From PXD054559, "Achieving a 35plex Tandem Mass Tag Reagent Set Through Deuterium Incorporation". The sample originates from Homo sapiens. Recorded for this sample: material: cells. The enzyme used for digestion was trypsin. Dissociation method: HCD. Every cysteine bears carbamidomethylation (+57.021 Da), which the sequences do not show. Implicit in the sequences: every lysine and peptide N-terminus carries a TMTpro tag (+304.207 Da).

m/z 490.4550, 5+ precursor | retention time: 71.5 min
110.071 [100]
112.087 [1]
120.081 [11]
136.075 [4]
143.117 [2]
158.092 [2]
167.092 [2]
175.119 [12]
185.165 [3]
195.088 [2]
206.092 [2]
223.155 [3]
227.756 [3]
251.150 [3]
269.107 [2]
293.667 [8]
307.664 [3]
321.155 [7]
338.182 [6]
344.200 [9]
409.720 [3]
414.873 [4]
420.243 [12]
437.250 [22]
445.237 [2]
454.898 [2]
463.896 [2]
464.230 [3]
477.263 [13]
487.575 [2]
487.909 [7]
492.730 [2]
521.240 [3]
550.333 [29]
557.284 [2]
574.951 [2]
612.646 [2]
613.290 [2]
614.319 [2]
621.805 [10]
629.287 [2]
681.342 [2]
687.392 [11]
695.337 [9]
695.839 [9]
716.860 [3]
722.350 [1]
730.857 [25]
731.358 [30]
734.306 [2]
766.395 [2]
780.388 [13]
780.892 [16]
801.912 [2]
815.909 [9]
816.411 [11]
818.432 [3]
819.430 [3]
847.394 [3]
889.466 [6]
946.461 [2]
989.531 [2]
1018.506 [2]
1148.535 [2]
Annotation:
  110.071 imm(H)
  112.087 imm(R-NH3)
  120.081 imm(F)
  136.075 imm(Y)
  158.092 y1-NH3
  167.092 int. GH-CO
  175.119 y1
  195.088 int. GH
  223.155 int. HL-CO
  251.150 int. HL
  269.107 int. MH
  307.664 b3^2
  321.155 y2-NH3
  338.182 y2
  344.200 y5^2
  409.720 y6^2
  414.873 b8^3
  420.243 b1
  437.250 y3
  445.237 y7^2
  463.896 b9^3
  464.230 b9^3 iso1
  477.263 b2
  487.575 b10^3
  550.333 y4
  557.284 b7^2
  613.290 b8-NH3^2
  614.319 b3
  621.805 b8^2
  687.392 y5
  695.337 b9^2
  695.839 b9^2 iso1
  716.860 y12-H2O^2
  722.350 b10-NH3^2
  730.857 b10^2
  731.358 b10^2 iso1
  780.388 b11^2
  780.892 b11^2 iso1
  815.909 b12^2
  816.411 b12^2 iso1
  818.432 y6
  819.430 y6 iso1
  889.466 y7
Top candidate: DGHLDRDEFAVAMHLVYR (confidence 99%)
Formula: C102[13C]7H167N29[15N]2O31S; Mass error: +1.9 ppm; Matched intensity: 89%; Source protein: Epidermal growth factor receptor substrate 15-like 1 (EPS15L1, Q9UBC2); Protein positions: 176-193; Organism: Homo sapiens